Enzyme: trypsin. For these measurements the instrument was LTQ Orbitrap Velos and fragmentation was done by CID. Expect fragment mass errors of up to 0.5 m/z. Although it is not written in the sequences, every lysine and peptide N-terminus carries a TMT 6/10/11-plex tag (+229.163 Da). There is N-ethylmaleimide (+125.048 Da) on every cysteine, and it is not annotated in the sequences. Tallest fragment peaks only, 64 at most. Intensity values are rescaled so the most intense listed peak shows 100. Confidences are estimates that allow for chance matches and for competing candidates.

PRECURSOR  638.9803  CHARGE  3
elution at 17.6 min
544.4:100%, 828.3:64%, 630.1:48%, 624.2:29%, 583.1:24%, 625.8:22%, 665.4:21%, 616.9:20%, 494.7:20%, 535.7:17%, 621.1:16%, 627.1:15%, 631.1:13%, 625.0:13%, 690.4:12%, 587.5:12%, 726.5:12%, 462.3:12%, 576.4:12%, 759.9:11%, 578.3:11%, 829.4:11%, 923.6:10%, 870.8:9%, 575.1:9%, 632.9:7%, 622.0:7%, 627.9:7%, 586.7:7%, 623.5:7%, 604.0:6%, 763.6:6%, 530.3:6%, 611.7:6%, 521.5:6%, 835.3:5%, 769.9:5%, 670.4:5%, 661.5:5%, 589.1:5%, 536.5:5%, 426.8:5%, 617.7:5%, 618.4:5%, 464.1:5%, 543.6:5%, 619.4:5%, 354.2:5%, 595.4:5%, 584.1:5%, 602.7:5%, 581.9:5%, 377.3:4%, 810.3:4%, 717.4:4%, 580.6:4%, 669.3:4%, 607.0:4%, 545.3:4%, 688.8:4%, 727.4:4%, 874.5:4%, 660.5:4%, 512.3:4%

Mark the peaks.
mz,ion
377.3,y3
494.7,b8^2
544.4,b9^2
576.4,b4
578.3,y6
616.9,b10-H2O^2
625.8,b10^2
665.4,y7
670.4,y13^2
726.5,b13^2
828.3,y8
829.4,y8 13C
870.8,b16^2
874.5,b7

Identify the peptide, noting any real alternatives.
STASPSNNVYSGGSMAR (almost certain)

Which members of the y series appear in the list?
y3, y6, y7, y8 and y13.

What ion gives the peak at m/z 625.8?
m/z 625.8 is labelled b10^2, which refers to the first 10 residues (STASPSNNVY), charge 2+.

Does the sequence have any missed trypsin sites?
It has none.